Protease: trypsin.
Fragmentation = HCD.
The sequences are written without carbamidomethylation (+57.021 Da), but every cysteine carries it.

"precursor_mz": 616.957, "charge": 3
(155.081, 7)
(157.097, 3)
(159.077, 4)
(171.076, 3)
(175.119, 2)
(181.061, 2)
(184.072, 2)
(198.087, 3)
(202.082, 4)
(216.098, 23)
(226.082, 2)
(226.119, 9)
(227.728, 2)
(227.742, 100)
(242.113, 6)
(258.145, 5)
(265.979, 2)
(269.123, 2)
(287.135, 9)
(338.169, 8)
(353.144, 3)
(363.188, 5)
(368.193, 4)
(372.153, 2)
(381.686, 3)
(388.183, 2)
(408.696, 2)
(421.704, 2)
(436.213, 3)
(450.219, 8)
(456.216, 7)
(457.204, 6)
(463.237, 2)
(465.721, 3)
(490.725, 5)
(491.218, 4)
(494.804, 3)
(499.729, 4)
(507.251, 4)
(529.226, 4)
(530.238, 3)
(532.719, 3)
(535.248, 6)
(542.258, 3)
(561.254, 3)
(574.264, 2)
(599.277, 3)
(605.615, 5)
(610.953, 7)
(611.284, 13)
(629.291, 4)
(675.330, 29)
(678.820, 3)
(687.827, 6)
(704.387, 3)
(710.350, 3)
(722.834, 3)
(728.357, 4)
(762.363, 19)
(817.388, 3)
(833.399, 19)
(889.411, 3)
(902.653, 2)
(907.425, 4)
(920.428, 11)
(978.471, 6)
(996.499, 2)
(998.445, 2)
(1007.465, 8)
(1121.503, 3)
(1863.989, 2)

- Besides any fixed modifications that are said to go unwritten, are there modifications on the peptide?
  None to report.

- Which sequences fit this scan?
  * TNATSPGVNSSASPQSTDK (prob. 99%)

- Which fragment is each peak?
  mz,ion
155.081,internal PG
157.097,internal GV
159.077,internal SA
184.072,internal NS-H2O
198.087,b2-H2O
202.082,internal NS
216.098,b2
226.119,internal PQ
242.113,internal SPG
269.123,b3-H2O
287.135,b3
338.169,y6++
363.188,y3
368.193,internal PGVN
381.686,y7++
388.183,b4
408.696,y8-NH3++
450.219,y4
457.204,b5-H2O
529.226,internal PQSTD
542.258,internal PGVNSS
561.254,y11++
610.953,precursor-H2O+++
611.284,precursor-NH3+++
629.291,b7
675.330,y6
678.820,y14-H2O++
687.827,y14++
710.350,b8-H2O
722.834,y15-NH3++
728.357,b8
762.363,y7
817.388,y17++
833.399,y8
920.428,y9
998.445,b11-H2O
1007.465,y10
1121.503,y11

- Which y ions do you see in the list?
  y3, y4, y6, y7, y8, y9, y10, y11, y14 and y17.

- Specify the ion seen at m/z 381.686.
  That peak, m/z 381.686, is y7++: the last 7 residues (SPQSTDK), charge 2+.

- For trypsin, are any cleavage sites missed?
  None present.

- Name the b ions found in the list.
  b2, b3, b4, b7 and b8.